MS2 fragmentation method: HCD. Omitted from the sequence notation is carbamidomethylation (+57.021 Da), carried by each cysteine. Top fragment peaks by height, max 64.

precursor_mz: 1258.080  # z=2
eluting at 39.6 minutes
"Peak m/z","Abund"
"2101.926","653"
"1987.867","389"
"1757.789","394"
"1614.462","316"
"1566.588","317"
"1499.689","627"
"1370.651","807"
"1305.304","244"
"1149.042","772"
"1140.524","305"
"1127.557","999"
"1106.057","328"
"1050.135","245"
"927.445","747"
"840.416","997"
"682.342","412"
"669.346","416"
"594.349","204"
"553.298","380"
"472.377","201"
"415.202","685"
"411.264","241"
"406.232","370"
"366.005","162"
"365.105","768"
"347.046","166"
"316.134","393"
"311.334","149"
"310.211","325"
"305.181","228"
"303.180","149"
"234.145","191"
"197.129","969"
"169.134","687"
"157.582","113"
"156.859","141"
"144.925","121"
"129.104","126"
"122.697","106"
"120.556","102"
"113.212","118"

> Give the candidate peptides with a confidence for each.
SMPVITEEEENESLSGTEFTASK [0.99]

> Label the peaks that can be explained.
129.104  y1-H2O
169.134  int PV-CO
197.129  int PV
234.145  y2
305.181  y3
310.211  int PVI
316.134  b3
406.232  y4
411.264  int PVIT
415.202  b4
553.298  y5
669.346  int PVITEE
682.342  y6
840.416  y8
927.445  y9
1127.557  y11
1140.524  y21-NH3(2+)
1149.042  y21(2+)
1370.651  y13
1499.689  y14
1757.789  y16
1987.867  y18

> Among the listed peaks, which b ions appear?
b3 and b4.

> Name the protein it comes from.
snRNA-activating protein complex subunit 1 (SNAPC1, Q16533), residues 341 to 363.